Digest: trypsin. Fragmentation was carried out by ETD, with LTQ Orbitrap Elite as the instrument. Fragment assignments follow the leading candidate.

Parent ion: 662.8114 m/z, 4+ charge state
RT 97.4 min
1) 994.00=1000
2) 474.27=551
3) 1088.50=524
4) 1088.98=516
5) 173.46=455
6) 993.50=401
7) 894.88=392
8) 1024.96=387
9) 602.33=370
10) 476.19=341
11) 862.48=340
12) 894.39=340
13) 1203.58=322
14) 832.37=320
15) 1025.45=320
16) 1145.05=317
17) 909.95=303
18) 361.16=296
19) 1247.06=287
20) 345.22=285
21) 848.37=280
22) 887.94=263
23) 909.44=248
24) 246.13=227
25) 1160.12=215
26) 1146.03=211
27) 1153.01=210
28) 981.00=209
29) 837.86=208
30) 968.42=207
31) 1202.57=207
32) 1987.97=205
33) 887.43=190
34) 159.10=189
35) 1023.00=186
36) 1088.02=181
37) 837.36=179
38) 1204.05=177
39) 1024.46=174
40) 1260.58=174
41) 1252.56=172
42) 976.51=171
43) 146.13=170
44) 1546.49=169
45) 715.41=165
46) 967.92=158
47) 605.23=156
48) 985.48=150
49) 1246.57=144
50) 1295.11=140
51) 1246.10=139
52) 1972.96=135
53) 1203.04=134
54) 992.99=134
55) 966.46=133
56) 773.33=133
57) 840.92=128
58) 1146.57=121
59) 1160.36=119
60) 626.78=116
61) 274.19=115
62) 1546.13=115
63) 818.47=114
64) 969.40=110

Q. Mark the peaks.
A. 848.37 (y7), 159.10 (z1), 246.13 (z2), 361.16 (z3), 476.19 (z4), 605.23 (z5), 832.37 (z7), 969.40 (z8), 773.33 (z13^2), 837.36 (z14^2), 894.39 (z15^2), 967.92 (z16^2), 1024.46 (z17^2), 1088.50 (z18^2), 1153.01 (z19^2), 1252.56 (z21^2), 146.13 (c1), 274.19 (c2), 345.22 (c3), 474.27 (c4), 602.33 (c5), 715.41 (c6), 862.48 (c7), 976.51 (c8), 840.92 (c14^2), 909.44 (c15^2), 966.46 (c16^2), 1023.00 (c17^2), 1145.05 (c19^2), 1202.57 (c20^2), 909.95 (c15^2+i), 1024.96 (z17^2+i)

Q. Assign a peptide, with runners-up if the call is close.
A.
* KQAEQLFNQMYNPAHNIEDDSR (secure, 99%)

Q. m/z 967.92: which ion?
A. The ion z16^2 accounts for m/z 967.92: the last 16 residues (FNQMYNPAHNIEDDSR), charge 2+.

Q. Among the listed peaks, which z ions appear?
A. z1, z2, z3, z4, z5, z7, z8, z13, z14, z15, z16, z17, z18, z19 and z21.

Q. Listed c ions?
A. c1, c2, c3, c4, c5, c6, c7, c8, c14, c15, c16, c17, c19 and c20.